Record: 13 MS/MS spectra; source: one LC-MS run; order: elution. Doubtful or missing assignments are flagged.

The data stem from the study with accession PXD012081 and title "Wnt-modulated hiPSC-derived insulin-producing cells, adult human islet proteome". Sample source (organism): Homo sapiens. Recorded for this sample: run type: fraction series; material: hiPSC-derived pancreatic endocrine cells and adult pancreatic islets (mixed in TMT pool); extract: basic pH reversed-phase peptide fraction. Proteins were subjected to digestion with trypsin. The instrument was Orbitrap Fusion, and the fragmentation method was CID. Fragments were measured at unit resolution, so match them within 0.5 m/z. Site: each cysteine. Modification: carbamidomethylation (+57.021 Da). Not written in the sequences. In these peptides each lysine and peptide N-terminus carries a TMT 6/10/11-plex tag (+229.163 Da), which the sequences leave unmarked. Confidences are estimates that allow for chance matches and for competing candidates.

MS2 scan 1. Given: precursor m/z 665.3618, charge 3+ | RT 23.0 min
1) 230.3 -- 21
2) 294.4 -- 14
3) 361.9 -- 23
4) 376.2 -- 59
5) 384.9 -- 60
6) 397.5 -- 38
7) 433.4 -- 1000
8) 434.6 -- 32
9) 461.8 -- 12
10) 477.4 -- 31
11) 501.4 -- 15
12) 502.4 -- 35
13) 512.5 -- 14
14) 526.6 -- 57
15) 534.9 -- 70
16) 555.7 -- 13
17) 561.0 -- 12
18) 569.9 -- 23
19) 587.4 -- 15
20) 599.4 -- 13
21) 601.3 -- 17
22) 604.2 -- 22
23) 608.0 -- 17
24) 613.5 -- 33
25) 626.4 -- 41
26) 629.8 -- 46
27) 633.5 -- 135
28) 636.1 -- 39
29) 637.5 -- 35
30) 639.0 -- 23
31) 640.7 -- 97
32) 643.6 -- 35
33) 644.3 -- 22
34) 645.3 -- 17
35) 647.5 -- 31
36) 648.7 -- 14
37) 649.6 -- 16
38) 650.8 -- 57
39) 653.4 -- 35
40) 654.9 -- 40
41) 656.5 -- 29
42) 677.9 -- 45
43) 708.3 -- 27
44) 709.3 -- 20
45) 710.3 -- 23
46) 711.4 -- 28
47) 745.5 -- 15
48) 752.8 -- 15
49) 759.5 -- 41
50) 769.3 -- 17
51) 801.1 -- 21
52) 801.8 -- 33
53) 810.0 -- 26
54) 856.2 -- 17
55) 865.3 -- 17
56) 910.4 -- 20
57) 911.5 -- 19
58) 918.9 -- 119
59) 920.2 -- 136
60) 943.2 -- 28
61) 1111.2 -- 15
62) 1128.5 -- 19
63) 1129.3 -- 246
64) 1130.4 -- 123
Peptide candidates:
  KYN(deam)GESSEYTK (0.98)
Ion assignments: 376.2 y(1)+ | 477.4 y(2)+ | 640.7 y(3)+ | 1129.3 y(8)+ | 433.4 b(3)++ | 569.9 b(6)++ | 677.9 b(8)++ | 759.5 b(9)++ | 810.0 b(10)++ | 1130.4 y(8)+ iso1

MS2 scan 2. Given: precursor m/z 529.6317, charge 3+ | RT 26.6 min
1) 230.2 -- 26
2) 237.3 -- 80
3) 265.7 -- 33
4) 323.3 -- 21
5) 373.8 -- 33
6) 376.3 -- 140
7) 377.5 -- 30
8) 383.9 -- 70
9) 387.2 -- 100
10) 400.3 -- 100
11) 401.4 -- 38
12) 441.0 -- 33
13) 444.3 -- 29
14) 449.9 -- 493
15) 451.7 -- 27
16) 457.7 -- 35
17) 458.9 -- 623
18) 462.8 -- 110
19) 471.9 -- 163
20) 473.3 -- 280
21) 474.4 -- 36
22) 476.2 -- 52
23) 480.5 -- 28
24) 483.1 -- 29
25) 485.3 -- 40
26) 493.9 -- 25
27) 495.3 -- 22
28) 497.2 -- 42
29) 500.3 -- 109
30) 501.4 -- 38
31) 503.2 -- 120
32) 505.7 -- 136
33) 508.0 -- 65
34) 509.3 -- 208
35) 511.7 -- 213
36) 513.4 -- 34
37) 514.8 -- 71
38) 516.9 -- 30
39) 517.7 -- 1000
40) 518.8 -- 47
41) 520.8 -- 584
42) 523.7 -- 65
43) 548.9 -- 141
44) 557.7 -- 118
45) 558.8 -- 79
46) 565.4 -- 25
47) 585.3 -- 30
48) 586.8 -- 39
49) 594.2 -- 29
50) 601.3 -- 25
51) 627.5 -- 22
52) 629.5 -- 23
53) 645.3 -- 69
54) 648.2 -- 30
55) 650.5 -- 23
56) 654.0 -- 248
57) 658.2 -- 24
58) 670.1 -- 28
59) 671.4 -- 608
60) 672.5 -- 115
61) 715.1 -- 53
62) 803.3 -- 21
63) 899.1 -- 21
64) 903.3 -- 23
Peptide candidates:
  GLP(ox)GTP(ox)GTDGPK (0.70)
  something else (0.30)
Ion assignments: 376.3 y(1)+ | 473.3 y(2)+ | 645.3 y(4)+ | 458.9 y(7)++ | 509.3 y(8)++ | 400.3 b(2)+ | 671.4 b(5)+ | 471.9 b(8)++ | 557.7 b(10)++ | 449.9 y(7)-H2O++ | 500.3 y(8)-H2O++ | 495.3 b(3)-H2O+ | 462.8 b(8)-H2O++ | 548.9 b(10)-H2O++ | 485.3 a(3)+ | 377.5 y(1)+ iso1 | 401.4 b(2)+ iso1 | 474.4 y(2)+ iso1 | 672.5 b(5)+ iso1

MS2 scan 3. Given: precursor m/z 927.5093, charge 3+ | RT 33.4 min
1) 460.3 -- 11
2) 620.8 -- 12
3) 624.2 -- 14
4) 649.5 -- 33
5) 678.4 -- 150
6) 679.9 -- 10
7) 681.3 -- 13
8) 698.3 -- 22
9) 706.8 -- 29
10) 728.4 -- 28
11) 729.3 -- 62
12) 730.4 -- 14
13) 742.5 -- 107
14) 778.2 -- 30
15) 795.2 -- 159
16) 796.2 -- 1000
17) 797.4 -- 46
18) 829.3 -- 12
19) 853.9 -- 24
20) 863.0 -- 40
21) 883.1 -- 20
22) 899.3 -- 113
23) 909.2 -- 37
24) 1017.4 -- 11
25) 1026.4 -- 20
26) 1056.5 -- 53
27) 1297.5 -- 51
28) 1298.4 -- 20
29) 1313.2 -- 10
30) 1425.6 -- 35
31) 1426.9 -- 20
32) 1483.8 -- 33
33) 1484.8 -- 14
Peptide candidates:
  NQKPSQVN(deam)GAPGSPTEPAGQK (0.85)
  something else (0.15)
Ion assignments: 729.3 y(5)+ | 1056.5 y(8)+ | 649.5 y(11)++ | 1425.6 y(13)+ | 678.4 b(8)++ | 706.8 b(9)++ | 1483.8 b(10)+ | 742.5 b(10)++ | 863.0 b(13)++ | 1026.4 b(16)++ | 853.9 b(13)-H2O++ | 730.4 y(5)+ iso1 | 1484.8 b(10)+ iso1

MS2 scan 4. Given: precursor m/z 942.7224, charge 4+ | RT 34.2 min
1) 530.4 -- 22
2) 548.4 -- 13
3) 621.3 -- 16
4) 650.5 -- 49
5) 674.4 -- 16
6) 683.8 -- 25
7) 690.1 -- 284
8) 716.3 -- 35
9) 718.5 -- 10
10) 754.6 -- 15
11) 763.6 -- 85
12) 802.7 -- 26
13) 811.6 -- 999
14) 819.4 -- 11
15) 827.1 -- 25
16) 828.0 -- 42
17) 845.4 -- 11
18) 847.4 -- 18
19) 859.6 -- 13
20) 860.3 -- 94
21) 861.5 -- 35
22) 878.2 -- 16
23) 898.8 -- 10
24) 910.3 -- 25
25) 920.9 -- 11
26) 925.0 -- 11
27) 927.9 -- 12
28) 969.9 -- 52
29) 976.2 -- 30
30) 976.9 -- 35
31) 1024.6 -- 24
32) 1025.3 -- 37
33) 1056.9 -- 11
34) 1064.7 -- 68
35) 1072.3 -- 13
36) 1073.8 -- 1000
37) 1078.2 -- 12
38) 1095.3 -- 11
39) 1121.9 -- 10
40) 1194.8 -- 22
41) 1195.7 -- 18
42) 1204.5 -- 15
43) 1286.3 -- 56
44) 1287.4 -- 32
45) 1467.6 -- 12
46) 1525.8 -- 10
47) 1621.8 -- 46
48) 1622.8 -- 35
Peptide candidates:
  ASASRPQPAPADGADPPPAEEPEARPDGEGSPGK via the M+1 peak (0.90)
Ion assignments: 530.4 y(3)+ | 860.3 y(7)+ | 650.5 y(11)++ | 763.6 y(13)++ | 828.0 y(14)++ | 976.9 y(17)++ | 1025.3 y(18)++ | 683.8 y(18)+++ | 1073.8 y(19)++ | 716.3 y(19)+++ | 1024.6 b(8)+ | 690.1 b(12)++ | 1621.8 b(15)+ | 811.6 b(15)++ | 969.9 b(27)+++ | 1064.7 y(19)-H2O++ | 861.5 y(7)+ iso1 | 1622.8 b(15)+ iso1

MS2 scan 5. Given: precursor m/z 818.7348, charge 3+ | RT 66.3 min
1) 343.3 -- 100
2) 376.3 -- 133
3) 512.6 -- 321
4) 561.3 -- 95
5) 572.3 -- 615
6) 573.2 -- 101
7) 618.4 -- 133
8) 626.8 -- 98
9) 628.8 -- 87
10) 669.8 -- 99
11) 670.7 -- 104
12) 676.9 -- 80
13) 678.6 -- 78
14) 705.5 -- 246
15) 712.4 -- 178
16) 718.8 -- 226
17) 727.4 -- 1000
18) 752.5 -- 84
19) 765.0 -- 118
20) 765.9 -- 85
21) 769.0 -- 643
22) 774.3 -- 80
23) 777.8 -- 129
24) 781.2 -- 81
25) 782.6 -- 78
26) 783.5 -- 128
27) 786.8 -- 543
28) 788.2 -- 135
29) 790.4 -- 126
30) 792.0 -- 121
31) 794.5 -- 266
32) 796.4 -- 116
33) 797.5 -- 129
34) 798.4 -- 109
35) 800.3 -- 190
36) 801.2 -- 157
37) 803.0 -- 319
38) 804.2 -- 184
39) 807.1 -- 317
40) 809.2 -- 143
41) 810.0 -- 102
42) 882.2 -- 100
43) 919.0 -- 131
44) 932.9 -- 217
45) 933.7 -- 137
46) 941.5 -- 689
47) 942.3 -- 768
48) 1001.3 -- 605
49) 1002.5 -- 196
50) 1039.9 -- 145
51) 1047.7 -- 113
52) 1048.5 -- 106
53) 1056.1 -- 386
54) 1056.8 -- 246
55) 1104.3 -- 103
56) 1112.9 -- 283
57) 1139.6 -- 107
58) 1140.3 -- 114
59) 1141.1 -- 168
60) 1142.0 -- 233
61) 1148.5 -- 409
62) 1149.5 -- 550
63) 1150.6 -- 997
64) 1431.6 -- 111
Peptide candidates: unknown

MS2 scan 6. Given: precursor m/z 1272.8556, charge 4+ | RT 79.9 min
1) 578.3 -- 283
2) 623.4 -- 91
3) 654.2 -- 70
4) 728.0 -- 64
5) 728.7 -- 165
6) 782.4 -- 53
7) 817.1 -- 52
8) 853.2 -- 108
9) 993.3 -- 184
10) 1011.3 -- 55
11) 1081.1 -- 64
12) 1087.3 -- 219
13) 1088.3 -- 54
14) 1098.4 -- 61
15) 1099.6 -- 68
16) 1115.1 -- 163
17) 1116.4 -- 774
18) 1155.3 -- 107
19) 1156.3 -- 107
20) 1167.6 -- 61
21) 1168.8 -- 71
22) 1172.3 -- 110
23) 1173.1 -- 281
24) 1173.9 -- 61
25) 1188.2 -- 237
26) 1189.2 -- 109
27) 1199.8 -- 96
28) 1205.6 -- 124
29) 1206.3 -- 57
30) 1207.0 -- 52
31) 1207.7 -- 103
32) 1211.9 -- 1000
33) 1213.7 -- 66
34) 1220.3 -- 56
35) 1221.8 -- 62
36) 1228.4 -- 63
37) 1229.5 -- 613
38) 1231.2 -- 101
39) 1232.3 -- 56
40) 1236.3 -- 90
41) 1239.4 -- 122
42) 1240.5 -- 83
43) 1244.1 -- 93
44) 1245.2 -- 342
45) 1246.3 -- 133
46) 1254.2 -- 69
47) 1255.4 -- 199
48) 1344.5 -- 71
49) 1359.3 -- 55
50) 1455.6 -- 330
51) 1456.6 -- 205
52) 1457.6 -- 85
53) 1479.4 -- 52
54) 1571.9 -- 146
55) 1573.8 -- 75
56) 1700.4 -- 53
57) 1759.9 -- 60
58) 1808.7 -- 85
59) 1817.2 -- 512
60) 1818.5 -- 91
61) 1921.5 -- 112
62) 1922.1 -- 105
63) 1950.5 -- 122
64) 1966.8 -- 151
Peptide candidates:
  QEKPVN(deam)GEDKGDSGVDTQNSEGNADEEDPLGPNCYYDK (0.75)
  something else (0.25)
Ion assignments: 654.2 y(3)+ | 817.1 y(4)+ | 1188.2 y(7)+ | 1245.2 y(8)+ | 623.4 y(8)++ | 1455.6 y(10)+ | 1155.3 b(6)+ | 578.3 b(6)++ | 993.3 b(12)++ | 1115.1 b(15)++ | 1759.9 b(27)++ | 1211.9 b(28)+++ | 1922.1 b(30)++ | 1950.5 b(31)++ | 1228.4 y(8)-NH3+ | 728.7 b(9)++ or y(10)++ | 1817.2 b(28)++ or y(29)++ | 1189.2 y(7)+ iso1 | 1246.3 y(8)+ iso1

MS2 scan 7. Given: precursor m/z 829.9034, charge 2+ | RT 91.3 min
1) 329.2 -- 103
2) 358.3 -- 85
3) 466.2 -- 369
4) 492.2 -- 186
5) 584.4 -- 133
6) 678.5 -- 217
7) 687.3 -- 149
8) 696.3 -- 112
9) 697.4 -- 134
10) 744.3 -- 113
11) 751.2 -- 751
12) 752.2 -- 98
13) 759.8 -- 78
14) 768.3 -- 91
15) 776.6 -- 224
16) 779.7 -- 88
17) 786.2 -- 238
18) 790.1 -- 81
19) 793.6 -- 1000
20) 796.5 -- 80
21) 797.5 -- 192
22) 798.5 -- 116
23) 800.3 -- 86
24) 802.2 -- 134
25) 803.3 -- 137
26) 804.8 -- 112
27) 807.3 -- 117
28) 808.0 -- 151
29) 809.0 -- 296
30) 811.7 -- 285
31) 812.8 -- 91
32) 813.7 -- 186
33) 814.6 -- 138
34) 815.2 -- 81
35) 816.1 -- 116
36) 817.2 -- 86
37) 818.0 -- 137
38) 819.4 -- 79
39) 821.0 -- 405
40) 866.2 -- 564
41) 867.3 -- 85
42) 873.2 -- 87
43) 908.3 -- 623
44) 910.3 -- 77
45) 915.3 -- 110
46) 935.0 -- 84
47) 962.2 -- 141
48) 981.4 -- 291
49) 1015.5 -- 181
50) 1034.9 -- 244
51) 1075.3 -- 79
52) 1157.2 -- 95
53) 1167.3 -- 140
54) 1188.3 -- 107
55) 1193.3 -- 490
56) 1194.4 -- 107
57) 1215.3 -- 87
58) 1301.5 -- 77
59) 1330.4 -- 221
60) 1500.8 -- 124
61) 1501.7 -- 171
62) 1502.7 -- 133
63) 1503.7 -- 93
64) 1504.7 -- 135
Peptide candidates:
  VYWN(deam)DGLDQYR (0.99)
Ion assignments: 466.2 y(3)+ | 751.2 y(6)+ | 866.2 y(7)+ | 981.4 y(8)+ | 1167.3 y(9)+ | 584.4 y(9)++ | 1330.4 y(10)+ | 329.2 b(1)+ | 492.2 b(2)+ | 678.5 b(3)+ | 793.6 b(4)+ | 908.3 b(5)+ | 1193.3 b(8)+ | 821.0 precursor-H2O++ | 752.2 y(6)+ iso1 | 867.3 y(7)+ iso1 | 1194.4 b(8)+ iso1

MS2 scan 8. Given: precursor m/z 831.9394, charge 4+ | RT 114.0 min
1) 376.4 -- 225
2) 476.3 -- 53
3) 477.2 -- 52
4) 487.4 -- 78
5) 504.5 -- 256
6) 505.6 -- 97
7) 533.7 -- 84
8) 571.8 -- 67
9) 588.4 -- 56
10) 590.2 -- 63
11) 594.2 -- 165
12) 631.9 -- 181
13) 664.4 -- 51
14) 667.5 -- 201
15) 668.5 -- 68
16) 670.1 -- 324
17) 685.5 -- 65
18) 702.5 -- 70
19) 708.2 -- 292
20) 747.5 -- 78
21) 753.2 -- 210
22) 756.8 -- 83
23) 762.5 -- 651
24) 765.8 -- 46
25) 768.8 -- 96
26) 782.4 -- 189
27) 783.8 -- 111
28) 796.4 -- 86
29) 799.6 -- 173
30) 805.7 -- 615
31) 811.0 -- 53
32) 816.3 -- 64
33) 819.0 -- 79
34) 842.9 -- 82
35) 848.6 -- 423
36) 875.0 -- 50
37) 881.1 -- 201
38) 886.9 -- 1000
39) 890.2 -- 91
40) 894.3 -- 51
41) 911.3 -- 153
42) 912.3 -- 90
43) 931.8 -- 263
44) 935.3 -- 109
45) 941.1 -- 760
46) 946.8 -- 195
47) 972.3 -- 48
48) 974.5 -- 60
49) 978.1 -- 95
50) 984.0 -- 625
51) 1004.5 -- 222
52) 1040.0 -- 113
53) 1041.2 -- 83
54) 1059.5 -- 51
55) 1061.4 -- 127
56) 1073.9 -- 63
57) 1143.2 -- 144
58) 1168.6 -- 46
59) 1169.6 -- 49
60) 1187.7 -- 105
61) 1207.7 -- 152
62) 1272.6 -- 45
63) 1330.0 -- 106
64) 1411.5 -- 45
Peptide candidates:
  LLTQHEN(deam)IKNEIDNYEEDYQK (0.55)
  LLTQHENIKN(deam)EIDNYEEDYQK (0.25)
  LLTQHENIKNEIDN(deam)YEEDYQK (0.15)
These differ only in where the modification sits.
Ion assignments (first sequence): 376.4 y(1)+ | 504.5 y(2)+ | 667.5 y(3)+ | 782.4 y(4)+ | 911.3 y(5)+ | 1073.9 y(13)++ | 1187.7 y(15)++ | 685.5 b(4)+ | 476.3 b(6)++ | 533.7 b(7)++ | 594.2 b(11)+++ | 631.9 b(12)+++ | 1004.5 b(13)++ | 670.1 b(13)+++ | 1061.4 b(14)++ | 1143.2 b(15)++ | 762.5 b(15)+++ | 1207.7 b(16)++ | 805.7 b(16)+++ | 848.6 b(17)+++ | 1330.0 b(18)++ | 886.9 b(18)+++ | 1411.5 b(19)++ | 941.1 b(19)+++ | 984.0 b(20)+++ | 487.4 y(2)-NH3+ | 505.6 y(2)+ iso1 | 912.3 y(5)+ iso1

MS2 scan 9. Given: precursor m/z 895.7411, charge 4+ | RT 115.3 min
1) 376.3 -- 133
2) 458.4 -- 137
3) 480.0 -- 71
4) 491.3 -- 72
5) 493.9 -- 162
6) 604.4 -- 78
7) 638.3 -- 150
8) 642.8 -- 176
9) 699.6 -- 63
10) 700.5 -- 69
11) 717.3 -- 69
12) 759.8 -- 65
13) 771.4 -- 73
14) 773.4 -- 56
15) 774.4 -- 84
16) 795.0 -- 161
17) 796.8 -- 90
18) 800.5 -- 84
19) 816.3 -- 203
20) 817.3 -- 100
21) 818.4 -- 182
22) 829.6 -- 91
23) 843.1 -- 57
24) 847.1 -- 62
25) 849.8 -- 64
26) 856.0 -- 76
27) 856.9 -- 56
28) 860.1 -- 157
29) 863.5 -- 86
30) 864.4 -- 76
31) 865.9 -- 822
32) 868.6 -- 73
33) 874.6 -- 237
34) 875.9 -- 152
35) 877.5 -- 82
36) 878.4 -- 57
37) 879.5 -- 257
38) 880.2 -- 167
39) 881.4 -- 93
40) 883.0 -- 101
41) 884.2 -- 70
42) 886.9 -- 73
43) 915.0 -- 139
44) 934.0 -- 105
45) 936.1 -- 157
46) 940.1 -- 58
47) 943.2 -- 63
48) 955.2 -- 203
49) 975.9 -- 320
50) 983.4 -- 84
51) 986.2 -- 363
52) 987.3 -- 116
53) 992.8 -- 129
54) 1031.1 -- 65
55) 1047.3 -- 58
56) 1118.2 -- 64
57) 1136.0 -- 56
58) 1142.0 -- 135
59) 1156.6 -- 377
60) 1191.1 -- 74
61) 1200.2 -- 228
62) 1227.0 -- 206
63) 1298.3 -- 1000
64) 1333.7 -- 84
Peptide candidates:
  IKEEPLDDEYDKAM(ox)APQQGLLDK via the M+1 peak (0.65)
  IKEEP(ox)LDDEYDKAMAPQQGLLDK via the M+1 peak (0.25)
These differ only in where the modification sits.
Ion assignments (first sequence): 376.3 y(1)+ | 491.3 y(2)+ | 604.4 y(3)+ | 717.3 y(4)+ | 774.4 y(5)+ | 874.6 y(19)+++ | 829.6 b(3)+ | 480.0 b(4)++ | 1191.1 b(14)++ | 1227.0 b(15)++ | 818.4 b(15)+++ | 992.8 b(20)+++ | 936.1 b(18)+++ or y(13)-H2O++

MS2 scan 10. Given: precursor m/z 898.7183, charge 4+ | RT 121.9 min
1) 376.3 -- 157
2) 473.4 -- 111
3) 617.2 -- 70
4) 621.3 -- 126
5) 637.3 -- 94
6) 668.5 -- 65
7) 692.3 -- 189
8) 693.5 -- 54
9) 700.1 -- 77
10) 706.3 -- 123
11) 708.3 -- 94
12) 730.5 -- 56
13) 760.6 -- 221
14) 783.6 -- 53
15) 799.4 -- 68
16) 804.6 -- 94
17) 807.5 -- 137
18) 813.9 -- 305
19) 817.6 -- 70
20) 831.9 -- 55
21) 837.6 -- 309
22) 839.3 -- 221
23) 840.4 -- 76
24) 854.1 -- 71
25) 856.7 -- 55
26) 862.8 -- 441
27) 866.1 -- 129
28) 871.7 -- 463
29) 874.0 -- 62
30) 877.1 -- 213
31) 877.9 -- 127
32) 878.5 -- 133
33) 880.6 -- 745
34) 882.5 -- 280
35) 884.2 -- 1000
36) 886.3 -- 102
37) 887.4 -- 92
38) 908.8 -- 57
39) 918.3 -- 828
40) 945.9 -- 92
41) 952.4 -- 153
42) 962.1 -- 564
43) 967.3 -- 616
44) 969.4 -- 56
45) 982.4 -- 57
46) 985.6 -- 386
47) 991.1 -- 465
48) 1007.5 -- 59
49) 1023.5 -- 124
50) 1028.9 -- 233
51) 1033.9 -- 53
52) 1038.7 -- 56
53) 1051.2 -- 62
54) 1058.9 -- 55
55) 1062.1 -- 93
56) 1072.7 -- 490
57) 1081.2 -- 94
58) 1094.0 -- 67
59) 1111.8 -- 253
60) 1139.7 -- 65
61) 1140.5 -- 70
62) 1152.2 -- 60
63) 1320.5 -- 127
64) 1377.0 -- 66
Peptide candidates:
  FDGRPTKPPPNSYSLYCAELM(ox)ANMK via the M+1 peak (0.80)
  FDGRPTKPPPNSYSLYCAELMANM(ox)K via the M+1 peak (0.15)
These differ only in where the modification sits.
Ion assignments (first sequence): 376.3 y(1)+ | 621.3 y(3)+ | 692.3 y(4)+ | 839.3 y(5)+ | 952.4 y(6)+ | 1033.9 y(23)+++ | 877.1 b(12)++ | 706.3 b(15)+++ | 760.6 b(16)+++ | 813.9 b(17)+++ | 837.6 b(18)+++ | 1320.5 b(19)++ | 880.6 b(19)+++ | 918.3 b(20)+++ | 967.3 b(21)+++ | 991.1 b(22)+++ | 1028.9 b(23)+++ | 1072.7 b(24)+++ | 886.3 b(6)-NH3+ | 840.4 y(5)+ iso1

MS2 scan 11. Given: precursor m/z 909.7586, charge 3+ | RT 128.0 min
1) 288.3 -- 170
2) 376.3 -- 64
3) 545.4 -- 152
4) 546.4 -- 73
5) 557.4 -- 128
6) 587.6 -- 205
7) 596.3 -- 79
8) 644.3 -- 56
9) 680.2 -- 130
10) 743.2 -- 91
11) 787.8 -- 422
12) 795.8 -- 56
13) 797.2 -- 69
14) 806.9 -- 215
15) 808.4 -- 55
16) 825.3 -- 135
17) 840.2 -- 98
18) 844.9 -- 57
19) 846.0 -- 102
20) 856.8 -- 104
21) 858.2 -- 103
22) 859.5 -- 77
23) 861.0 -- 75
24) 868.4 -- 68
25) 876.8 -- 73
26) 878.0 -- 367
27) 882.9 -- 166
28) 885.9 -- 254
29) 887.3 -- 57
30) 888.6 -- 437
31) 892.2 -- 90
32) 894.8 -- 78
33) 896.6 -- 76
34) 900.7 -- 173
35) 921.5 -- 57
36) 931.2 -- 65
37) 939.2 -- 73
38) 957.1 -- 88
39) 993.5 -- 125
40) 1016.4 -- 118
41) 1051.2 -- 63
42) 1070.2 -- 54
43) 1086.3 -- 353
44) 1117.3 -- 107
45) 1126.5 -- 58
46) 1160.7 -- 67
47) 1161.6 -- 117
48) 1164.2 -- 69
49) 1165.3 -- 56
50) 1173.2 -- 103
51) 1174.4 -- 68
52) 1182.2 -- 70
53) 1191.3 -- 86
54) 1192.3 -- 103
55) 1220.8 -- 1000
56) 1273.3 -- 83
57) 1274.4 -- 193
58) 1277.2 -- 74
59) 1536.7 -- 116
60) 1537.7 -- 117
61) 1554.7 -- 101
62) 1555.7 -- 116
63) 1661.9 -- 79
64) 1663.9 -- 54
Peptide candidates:
  DGMEYPFIGEGEPHVD(-h2o)GEPGDLR (0.35)
  D(-h2o)GMEYPFIGEGEPHVDGEPGDLR (0.25)
  DGMEYPFIGEGE(-h2o)PHVDGEPGDLR (0.15)
  DGME(-h2o)YPFIGEGEPHVDGEPGDLR (0.05)
  something else (0.20)
These differ only in where the modification sits.
Ion assignments (first sequence): 288.3 y(2)+ | 557.4 y(5)+ | 743.2 y(7)+ | 840.2 y(8)+ | 587.6 y(11)++ | 680.2 y(13)++ | 1192.3 y(22)++ | 825.3 b(5)+ | 1554.7 b(12)+ | 1086.3 b(18)++ | 1220.8 b(21)++ | 1277.2 b(22)++ | 921.5 y(9)-H2O+ | 644.3 b(4)-H2O+ | 1536.7 b(12)-H2O+ | 885.9 b(14)-H2O++ | 1537.7 b(12)-H2O+ iso1 | 1555.7 b(12)+ iso1

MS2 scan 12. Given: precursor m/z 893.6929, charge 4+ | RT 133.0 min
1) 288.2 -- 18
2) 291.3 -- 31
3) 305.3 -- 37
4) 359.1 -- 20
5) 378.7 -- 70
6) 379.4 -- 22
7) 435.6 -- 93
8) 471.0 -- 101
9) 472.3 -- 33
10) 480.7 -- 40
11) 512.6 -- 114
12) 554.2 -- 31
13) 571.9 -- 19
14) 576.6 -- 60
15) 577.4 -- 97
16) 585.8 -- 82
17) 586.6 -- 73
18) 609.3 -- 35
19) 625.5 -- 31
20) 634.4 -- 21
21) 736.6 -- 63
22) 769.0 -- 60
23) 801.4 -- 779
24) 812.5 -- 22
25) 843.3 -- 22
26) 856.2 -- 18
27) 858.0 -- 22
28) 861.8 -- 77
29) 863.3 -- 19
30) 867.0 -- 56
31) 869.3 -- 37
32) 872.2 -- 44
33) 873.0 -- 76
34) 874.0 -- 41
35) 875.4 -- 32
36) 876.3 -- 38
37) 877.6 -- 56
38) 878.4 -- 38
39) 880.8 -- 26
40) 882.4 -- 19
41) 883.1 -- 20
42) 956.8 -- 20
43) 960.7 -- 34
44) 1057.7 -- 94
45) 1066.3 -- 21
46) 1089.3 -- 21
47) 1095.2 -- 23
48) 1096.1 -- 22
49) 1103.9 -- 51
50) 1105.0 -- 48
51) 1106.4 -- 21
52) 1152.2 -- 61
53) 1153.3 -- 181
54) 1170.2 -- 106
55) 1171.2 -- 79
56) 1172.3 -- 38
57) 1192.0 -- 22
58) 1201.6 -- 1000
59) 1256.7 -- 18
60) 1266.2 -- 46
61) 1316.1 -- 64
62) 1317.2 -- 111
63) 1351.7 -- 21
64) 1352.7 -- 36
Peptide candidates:
  ELHM(ox)LATEPPPGITCWQDKDQMDDLR via the M+1 peak (0.98)
Ion assignments: 288.2 y(2)+ | 801.4 y(18)+++ | 1316.1 y(20)++ | 1351.7 y(21)++ | 359.1 b(1)+ | 472.3 b(2)+ | 609.3 b(3)+ | 305.3 b(3)++ | 378.7 b(4)++ | 435.6 b(5)++ | 471.0 b(6)++ | 585.8 b(8)++ | 634.4 b(9)++ | 867.0 b(14)++ | 875.4 y(7)-NH3+ | 512.6 b(7)-H2O++

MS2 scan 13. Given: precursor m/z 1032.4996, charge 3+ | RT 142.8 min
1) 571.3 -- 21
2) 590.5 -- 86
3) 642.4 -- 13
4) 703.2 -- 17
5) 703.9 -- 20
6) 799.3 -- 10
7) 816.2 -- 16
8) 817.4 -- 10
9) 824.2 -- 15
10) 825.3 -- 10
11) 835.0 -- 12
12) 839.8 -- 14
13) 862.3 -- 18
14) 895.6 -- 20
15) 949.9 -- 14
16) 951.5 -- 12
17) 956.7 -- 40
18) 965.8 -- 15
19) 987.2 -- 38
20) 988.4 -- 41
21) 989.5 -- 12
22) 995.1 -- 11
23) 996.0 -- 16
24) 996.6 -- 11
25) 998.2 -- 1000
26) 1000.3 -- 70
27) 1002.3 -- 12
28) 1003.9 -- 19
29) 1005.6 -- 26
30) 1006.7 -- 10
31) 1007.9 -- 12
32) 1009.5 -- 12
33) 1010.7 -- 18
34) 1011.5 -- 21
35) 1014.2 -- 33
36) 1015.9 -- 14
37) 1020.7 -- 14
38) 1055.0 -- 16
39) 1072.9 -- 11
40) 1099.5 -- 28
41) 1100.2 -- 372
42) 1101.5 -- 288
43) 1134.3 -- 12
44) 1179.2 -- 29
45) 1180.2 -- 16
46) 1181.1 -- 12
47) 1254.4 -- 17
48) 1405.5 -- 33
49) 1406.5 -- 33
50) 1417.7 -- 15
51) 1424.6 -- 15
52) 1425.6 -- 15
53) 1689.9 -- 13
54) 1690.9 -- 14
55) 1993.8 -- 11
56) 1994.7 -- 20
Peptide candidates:
  GGMDYAYIPPPGLQ(deam)PEPGYGYAPNQGR (0.35)
  GGMDYAYIPPPGLQPEPGYGYAPNQGR via the M+1 peak (0.05)
  something else (0.60)
Deamidation and a 13C precursor both add about 1 Da.
Ion assignments (first sequence): 571.3 y(5)+ | 1405.5 y(13)+ | 998.2 y(19)++ | 987.2 b(7)+ | 1100.2 b(8)+ | 1406.5 y(13)+ iso1